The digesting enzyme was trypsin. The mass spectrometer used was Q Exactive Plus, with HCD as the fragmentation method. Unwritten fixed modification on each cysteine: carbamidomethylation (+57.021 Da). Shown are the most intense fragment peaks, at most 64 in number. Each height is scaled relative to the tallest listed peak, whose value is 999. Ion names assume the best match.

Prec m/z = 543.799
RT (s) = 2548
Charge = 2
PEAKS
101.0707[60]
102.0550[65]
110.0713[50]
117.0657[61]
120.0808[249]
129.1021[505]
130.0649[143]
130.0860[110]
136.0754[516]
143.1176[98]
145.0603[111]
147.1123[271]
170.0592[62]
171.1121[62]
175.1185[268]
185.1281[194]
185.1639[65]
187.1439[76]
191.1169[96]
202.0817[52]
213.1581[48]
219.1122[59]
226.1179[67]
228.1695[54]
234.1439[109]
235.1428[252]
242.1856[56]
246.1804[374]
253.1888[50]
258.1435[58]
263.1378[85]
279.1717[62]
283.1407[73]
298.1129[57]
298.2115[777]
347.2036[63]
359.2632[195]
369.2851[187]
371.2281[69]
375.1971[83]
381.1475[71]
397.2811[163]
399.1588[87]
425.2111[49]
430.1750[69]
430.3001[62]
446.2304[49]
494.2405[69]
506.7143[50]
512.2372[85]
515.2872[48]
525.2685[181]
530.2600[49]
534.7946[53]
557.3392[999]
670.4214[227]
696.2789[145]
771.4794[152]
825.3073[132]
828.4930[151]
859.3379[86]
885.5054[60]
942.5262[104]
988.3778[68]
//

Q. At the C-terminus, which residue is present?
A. That is arginine (R).

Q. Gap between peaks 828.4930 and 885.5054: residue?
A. Here the gap is 57.0124, a match for glycine (G) with its residue mass of 57.0215.

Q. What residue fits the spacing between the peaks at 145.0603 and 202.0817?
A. For a gap of 57.0214, the match is glycine (G), with residue mass 57.0215.

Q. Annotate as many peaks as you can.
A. 175.12 -> y1 | 347.20 -> y3 | 557.34 -> y5 | 670.42 -> y6 | 771.48 -> y7 | 828.49 -> y8 | 885.51 -> y9 | 942.53 -> y10 | 145.06 -> b2 | 202.08 -> b3 | 530.26 -> b7 | 298.11 -> b5-H2O | 399.16 -> b6-H2O | 117.07 -> a2 | 534.79 -> p-H2O^2

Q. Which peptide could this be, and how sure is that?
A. SGGGGTLPITAR
Confidence: 99%

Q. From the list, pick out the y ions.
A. y1, y3, y5, y6, y7, y8, y9 and y10.

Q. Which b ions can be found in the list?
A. b2, b3 and b7.